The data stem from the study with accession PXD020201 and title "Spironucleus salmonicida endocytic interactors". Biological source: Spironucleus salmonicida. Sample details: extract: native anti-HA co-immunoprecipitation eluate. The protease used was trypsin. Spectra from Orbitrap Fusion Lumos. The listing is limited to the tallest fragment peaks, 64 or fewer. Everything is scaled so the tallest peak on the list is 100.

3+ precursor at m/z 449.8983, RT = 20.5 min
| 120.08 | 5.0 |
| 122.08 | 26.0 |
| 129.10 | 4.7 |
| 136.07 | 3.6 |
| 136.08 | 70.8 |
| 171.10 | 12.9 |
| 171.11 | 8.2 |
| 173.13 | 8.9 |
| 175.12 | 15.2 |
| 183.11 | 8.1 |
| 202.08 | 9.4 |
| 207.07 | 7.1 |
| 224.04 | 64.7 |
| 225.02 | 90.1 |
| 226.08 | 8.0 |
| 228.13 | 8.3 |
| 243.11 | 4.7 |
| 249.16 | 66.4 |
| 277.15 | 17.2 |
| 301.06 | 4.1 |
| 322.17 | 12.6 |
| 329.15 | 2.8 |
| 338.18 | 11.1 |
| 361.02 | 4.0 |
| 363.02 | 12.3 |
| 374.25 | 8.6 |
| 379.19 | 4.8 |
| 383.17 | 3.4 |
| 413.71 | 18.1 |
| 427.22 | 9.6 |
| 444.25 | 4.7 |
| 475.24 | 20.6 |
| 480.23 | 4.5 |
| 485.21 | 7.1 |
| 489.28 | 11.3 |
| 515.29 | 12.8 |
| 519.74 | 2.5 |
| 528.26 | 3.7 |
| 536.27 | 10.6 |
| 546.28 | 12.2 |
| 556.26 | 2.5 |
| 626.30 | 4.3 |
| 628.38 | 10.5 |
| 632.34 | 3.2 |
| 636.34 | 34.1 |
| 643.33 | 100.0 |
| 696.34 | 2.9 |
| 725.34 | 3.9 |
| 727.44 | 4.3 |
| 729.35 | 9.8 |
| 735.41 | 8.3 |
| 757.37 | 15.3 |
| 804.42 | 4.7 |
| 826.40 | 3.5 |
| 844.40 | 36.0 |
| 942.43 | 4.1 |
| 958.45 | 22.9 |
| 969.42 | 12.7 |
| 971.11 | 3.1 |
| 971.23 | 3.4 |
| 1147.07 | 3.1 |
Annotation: y1 +R at 175.12 | y2 +Y at 338.18 | y3 +H at 475.24 | y4 +A at 546.28 | y5 +P at 643.33 | y5++ at 322.17 | y6 +N at 757.37 | y6++ at 379.19 | y7 +S at 844.40 | y8 +N at 958.45 | y9++ +L at 536.27 | b2 +LY at 277.15 | y5-NH3 at 626.30 | a2 at 249.16 | int. NS at 202.08 | int. LN at 228.13 | Imm-Y at 136.08
What it could be:
  LYLNSNPAHYR 99%
Elemental formula: C61H90N18O17 | Calculated mass: 1346.6731 Da | Error: -0.0 ppm | Matched intensity: 48% | Bond coverage: 9 of 10 | Neutral mass: 1346.673 Da | Residues whose order the peaks leave open: L1-Y2